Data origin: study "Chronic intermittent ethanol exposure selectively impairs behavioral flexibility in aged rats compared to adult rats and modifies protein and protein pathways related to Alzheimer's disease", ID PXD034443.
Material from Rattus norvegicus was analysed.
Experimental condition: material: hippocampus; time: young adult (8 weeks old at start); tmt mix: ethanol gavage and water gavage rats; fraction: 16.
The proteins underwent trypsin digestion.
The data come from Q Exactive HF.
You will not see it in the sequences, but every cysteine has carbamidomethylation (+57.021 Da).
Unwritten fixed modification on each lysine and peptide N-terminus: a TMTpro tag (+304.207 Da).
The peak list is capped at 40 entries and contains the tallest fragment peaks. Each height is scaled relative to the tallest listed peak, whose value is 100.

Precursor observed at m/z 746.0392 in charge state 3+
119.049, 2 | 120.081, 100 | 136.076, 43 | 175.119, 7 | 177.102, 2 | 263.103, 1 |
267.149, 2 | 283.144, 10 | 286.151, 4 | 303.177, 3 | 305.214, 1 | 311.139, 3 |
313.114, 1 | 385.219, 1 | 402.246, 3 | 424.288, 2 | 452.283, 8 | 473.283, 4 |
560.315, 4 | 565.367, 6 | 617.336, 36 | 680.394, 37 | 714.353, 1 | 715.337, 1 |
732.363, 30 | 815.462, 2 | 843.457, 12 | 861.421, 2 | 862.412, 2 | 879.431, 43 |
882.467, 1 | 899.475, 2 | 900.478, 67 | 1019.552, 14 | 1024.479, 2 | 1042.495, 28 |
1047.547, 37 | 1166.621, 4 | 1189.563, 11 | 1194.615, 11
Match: FLDYGFFYFDGSAVQR
Estimated confidence: high, 99%
Modified residues: only the fixed ones; Chemical formula: C102[13C]7H147N21[15N]2O28; Theoretical neutral mass: 2235.0961 Da; Precursor error: -0.2 ppm; Share of listed intensity explained: 99%; Backbone bonds with an ion: 15 of 15; From protein: Synaptojanin-1 (Synj1, Q62910); Precursor neutral mass: 2235.096 Da; Order taken from the database: none
Ions assigned:
120.08,imm(F)
900.48,b5
136.08,imm(Y)
879.43,y8
680.39,b3
1047.55,b6
617.34,y6
732.36,y7
1042.50,y9
1019.55,a6
843.46,b4
1189.56,y10
1194.62,b7
283.14,int(FY-28)
452.28,b1
175.12,y1
565.37,b2
473.28,y4
286.15,y2-17
1166.62,a7
560.32,y5
303.18,y2
402.25,y3
311.14,int(FY)
815.46,a4
1024.48,y9-18
424.29,a1
862.41,y8-17
861.42,y8-18
385.22,y3-17
305.21,whole tag
714.35,y7-18
263.10,int(FD)
882.47,b5-18
715.34,y7-17